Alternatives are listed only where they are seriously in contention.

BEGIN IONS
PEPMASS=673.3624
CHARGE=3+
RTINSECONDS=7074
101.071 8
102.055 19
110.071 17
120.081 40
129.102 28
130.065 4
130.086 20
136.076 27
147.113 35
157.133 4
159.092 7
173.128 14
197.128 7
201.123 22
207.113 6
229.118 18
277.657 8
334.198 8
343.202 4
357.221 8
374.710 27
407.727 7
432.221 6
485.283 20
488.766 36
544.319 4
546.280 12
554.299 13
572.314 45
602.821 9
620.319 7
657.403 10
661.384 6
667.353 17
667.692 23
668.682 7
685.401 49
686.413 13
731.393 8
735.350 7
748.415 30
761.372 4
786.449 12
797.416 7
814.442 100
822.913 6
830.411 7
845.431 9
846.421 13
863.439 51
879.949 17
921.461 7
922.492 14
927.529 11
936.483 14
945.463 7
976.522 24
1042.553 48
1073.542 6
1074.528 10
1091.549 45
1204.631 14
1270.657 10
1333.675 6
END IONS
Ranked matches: {"RTVQSLEIDLDSMRNLK": "secure, 99%"}
Modified residues: none
Molecular formula: C84H148N26O29S
Calculated monoisotopic mass: 2017.0626 Da
Precursor error: +1.4 ppm
Share of listed intensity explained: 84%
Backbone bonds with an ion: 13 of 16
Protein match: Keratin, type I cytoskeletal 18 (KRT18, P05783)
Observed mass: 2017.065 Da
Interpreted peaks:
147.11	y1 +K
661.38	y5
748.42	y6 +S
374.71	y6 2+
863.44	y7 +D
432.22	y7 2+
976.52	y8 +L
488.77	y8 2+
1091.55	y9 +D
546.28	y9 2+
1204.63	y10 +I
602.82	y10 2+
1333.68	y11 +E
667.35	y11 2+
357.22	b3 +RTV
485.28	b4 +Q
572.31	b5 +S
685.40	b6 +L
343.20	b6 2+
814.44	b7 +E
407.73	b7 2+
927.53	b8 +I
1042.55	b9 +D
1270.66	b11 +LD
822.91	b14 2+ +SMR
879.95	b15 2+ +N
936.48	b16 2+ +L
129.10	y1-H2O
130.09	y1-NH3
731.39	y6-NH3
845.43	y7-H2O
846.42	y7-NH3
1073.54	y9-H2O
1074.53	y9-NH3
922.49	y16-H2O 2+
554.30	b5-H2O
277.66	b5-H2O 2+
334.20	b6-H2O 2+
797.42	b7-NH3
544.32	a5
657.40	a6
786.45	a7
667.69	precursor-NH3 3+
173.13	int. TV-CO
201.12	int. TV
229.12	int. ID
101.07	imm Q
102.06	imm E

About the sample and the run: Sampled organism(s): Homo sapiens. The sample: method: Q Exactive, LC-MS/MS. Proteolytic enzyme: trypsin. MS2 fragmentation method: HCD.